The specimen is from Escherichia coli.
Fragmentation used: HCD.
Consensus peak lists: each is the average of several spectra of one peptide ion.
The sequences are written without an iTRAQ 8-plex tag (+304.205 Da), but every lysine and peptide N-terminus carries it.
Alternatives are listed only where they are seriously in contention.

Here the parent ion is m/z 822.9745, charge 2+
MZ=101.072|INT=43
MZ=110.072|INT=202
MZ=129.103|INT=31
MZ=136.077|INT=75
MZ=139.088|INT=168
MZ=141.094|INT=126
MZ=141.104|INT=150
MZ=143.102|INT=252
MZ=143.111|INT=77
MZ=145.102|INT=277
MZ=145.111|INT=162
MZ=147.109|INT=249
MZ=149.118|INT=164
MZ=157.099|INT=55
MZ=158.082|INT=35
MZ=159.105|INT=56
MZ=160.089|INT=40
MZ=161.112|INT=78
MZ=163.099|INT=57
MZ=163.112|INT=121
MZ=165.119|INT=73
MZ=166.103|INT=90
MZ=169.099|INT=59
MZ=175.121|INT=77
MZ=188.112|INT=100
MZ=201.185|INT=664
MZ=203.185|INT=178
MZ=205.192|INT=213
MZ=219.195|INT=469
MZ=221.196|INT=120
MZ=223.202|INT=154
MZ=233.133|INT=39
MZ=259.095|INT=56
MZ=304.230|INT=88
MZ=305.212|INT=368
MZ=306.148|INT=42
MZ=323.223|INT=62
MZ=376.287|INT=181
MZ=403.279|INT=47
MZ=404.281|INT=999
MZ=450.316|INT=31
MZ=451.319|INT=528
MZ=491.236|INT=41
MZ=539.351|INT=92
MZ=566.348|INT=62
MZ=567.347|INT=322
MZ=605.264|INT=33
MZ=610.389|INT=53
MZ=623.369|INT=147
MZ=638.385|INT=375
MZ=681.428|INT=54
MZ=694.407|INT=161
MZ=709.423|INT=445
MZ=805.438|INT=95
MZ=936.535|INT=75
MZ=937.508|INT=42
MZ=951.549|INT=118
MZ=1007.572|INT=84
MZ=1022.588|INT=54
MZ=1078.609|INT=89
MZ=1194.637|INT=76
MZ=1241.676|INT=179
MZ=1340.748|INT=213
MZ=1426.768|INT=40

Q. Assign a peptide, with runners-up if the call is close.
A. VYAAIEAGDK
Confidence: secure

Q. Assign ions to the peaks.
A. immonium Y at 136.077, whole tag at 305.212, YAA internal at 306.148, a1 at 376.287, b1 at 404.281, y1 at 451.319, a2 at 539.351, y2 at 566.348, b2 at 567.347, a3 at 610.389, y3 at 623.369, b3 at 638.385, a4 at 681.428, y4 at 694.407, b4 at 709.423, y5-H2O at 805.438, y6 at 936.535, b6 at 951.549, y7 at 1007.572, b7 at 1022.588, y8 at 1078.609, b9 at 1194.637, y9 at 1241.676

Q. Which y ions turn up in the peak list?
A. y1, y2, y3, y4, y6, y7, y8 and y9.